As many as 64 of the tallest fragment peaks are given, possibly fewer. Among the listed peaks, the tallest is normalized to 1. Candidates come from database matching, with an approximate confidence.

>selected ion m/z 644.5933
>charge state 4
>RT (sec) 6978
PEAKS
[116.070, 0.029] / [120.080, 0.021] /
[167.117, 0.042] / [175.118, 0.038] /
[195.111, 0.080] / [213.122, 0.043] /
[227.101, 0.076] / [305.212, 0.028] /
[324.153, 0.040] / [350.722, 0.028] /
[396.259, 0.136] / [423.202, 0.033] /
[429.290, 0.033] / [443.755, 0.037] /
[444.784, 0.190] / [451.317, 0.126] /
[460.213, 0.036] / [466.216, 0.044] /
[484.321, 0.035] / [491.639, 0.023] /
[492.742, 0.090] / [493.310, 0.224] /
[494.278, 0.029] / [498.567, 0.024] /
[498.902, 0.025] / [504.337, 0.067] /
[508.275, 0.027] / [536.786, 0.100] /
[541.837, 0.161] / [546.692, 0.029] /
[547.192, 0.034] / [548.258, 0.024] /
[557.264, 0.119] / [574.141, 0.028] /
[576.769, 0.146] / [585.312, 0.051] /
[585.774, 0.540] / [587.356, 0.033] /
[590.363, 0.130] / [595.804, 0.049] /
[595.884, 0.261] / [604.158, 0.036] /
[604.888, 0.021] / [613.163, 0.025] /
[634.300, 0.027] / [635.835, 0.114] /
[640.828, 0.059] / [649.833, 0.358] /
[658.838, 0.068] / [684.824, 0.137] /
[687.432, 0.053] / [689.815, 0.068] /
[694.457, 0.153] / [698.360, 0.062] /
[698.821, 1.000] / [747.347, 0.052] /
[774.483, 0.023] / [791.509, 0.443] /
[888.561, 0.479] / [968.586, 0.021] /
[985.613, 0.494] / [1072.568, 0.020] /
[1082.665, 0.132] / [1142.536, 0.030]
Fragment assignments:
175.118 → y1+
484.321 → y4+
694.457 → y6+
791.509 → y7+
396.259 → y7++
888.561 → y8+
444.784 → y8++
985.613 → y9+
493.310 → y9++
1082.665 → y10+
541.837 → y10++
590.363 → y11++
492.742 → b6++
557.264 → b7++
585.774 → b8++
634.300 → b9++
698.821 → b10++
747.347 → b11++
774.483 → y7-NH3+
968.586 → y9-NH3+
587.356 → b3-H3PO4+
350.722 → b4-H3PO4++
443.755 → b6-H3PO4++
508.275 → b7-H3PO4++
548.258 → b7-H2O++
1072.568 → b8-H3PO4+
536.786 → b8-H3PO4++
576.769 → b8-H2O++
585.312 → b9-H3PO4++
649.833 → b10-H3PO4++
689.815 → b10-H2O++
698.360 → b11-H3PO4++
167.117 → internal PP-CO
195.111 → internal PP
227.101 → internal PE
324.153 → internal PEP
305.212 → cleaved tag
Top hit: (tmtpro)-RGS(ph)LGEEGPEPPPPPPLPLVR
Match probability: 90%
Mods: a TMTpro tag on the N-terminus and phosphorylation on S3
Monoisotopic mass: 2574.3532 Da
Precursor mass error: -3.5 ppm
Bond coverage: 12 of 20
Neutral mass: 2574.344 Da
Order not shown by the fragments: R1-E6, P16-L17, P18-V20

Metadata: Sample conditions: fraction: 7. The protease used was trypsin. Fragmentation mode: HCD.